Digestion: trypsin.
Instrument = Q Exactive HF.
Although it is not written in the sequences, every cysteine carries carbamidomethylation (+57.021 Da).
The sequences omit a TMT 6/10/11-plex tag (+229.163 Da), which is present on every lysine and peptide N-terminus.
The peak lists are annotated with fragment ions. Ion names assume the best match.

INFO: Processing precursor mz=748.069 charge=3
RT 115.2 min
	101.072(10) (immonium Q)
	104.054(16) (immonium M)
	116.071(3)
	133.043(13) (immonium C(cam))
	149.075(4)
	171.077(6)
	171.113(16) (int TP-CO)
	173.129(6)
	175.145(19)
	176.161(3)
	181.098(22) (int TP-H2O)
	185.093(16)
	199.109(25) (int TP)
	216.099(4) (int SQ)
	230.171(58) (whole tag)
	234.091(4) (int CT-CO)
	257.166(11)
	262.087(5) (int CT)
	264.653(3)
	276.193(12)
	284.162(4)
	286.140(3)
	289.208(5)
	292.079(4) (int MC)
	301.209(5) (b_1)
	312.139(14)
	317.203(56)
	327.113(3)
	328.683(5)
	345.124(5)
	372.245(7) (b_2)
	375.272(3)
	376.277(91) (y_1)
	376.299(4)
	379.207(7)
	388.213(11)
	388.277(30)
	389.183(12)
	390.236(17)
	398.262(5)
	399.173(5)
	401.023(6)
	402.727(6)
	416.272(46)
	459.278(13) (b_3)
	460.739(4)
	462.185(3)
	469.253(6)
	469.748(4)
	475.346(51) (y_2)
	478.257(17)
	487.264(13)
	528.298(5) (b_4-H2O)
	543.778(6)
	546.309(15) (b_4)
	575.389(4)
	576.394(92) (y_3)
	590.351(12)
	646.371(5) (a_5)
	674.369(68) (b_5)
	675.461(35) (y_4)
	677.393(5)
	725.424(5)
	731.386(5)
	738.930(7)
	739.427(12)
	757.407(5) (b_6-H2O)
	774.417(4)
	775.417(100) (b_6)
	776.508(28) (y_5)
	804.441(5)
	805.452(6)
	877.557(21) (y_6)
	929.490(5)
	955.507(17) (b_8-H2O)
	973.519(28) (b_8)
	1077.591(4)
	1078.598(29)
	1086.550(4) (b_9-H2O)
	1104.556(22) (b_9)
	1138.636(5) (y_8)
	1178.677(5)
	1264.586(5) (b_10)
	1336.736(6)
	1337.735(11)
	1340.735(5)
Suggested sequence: AASSQTPTMCTTTVTVK
Estimated confidence: 99%
Monoisotopic mass: 2241.1750 Da; Intensity explained: 61%; Bonds covered: 15 of 16; Measured neutral mass: 2241.185 Da; Order not fixed by the main ion series: P7-T8